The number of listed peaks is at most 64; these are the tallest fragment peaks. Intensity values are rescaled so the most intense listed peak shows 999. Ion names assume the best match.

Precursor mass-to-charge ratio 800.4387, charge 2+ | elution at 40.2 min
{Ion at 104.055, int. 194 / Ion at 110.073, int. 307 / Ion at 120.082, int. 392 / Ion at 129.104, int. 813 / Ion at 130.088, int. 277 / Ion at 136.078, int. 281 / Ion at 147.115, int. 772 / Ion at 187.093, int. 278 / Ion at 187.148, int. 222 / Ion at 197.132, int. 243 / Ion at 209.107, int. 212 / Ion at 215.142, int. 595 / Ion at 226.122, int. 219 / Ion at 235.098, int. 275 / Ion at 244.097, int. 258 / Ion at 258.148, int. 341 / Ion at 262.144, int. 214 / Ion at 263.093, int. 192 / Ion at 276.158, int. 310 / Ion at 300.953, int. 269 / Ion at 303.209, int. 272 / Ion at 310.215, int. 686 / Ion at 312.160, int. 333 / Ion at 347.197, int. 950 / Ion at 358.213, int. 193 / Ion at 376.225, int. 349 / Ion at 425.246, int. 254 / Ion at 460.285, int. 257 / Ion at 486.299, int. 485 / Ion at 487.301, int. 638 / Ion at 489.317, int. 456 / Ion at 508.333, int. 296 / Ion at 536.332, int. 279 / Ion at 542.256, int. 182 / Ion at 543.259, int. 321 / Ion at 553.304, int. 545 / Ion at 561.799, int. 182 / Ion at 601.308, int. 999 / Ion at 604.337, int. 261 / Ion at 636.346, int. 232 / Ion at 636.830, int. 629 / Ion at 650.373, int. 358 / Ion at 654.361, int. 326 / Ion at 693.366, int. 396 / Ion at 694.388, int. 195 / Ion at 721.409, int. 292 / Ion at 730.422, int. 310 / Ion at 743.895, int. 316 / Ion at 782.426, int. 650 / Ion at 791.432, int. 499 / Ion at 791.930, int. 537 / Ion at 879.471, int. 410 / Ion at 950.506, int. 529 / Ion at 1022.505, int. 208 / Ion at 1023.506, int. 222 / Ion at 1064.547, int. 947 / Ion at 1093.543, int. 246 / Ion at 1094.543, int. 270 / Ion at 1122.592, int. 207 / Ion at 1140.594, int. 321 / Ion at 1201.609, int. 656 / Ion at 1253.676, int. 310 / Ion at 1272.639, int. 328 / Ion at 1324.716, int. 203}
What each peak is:
- y(1), 147.115
- y(2), 276.158
- y(3), 347.197
- y(4), 460.285
- y(6), 694.388
- y(8), 879.471
- y(9), 950.506
- y(10), 1064.547
- y(11), 1201.609
- y(11)++, 601.308
- y(12), 1272.639
- y(12)++, 636.830
- y(13)++, 693.366
- y(14)++, 743.895
- b(2), 215.142
- b(5), 536.332
- b(6), 650.373
- b(7), 721.409
- b(11), 1140.594
- b(12), 1253.676
- b(13), 1324.716
- y(1)-H2O, 129.104
- y(1)-NH3, 130.088
- y(2)-H2O, 258.148
- b(2)-H2O, 197.132
- b(3)-H2O, 310.215
- b(11)-H2O, 1122.592
- b(11)-H2O++, 561.799
- a(2), 187.148
- a(5), 508.333
- prec-H2O++, 791.432
- prec-NH3++, 791.930
- AH internal, 209.107
- H immonium, 110.073
- F immonium, 120.082
First choice: ITIAHNAGQSFIAEK
Match confidence: very strong
Alternatives: nothing close
Chemical formula: C71H114N20O22 | Theoretical neutral mass: 1598.8417 Da | Mass error: +13.2 ppm | Explained intensity: 63% | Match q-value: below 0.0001 | Measured neutral mass: 1598.863 Da | Order not shown by the fragments: G8-Q9, S10-F11

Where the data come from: Sample conditions: material: bacterial cells; medium: meat simulation medium; time: exponential growth phase. For digestion, trypsin was used. Measured on Q Exactive HF-X (HCD).